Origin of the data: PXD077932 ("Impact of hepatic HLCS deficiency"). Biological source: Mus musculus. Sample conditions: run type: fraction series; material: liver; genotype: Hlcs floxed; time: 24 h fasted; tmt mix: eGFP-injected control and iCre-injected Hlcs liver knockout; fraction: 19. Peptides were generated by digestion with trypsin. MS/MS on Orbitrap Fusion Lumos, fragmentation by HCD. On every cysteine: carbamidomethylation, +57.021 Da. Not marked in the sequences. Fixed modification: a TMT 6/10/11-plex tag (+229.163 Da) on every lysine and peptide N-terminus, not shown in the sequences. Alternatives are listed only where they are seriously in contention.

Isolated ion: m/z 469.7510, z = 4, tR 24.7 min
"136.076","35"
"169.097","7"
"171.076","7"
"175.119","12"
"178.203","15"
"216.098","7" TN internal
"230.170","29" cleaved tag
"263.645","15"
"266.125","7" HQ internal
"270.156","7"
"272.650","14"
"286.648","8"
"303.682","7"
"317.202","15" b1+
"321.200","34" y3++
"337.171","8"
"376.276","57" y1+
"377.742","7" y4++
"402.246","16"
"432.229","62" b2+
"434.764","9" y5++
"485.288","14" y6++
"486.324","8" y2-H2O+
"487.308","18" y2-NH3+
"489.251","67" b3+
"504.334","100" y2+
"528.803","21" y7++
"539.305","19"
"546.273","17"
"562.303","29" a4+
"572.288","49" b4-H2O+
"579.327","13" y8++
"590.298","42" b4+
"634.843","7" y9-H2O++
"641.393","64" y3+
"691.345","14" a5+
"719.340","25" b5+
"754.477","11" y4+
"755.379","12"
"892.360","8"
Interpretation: SDGTETSTNLHQK
Certainty: secure, 99%
Could also be: none
Modified residues: only the fixed ones | Calculated monoisotopic mass: 1874.9740 Da | Precursor error: +0.5 ppm | Intensity explained: 78% | Cleavages seen: 12 of 12 | Taxon: Mus musculus | Precursor neutral mass: 1874.975 Da | Order not fixed by the main ion series: none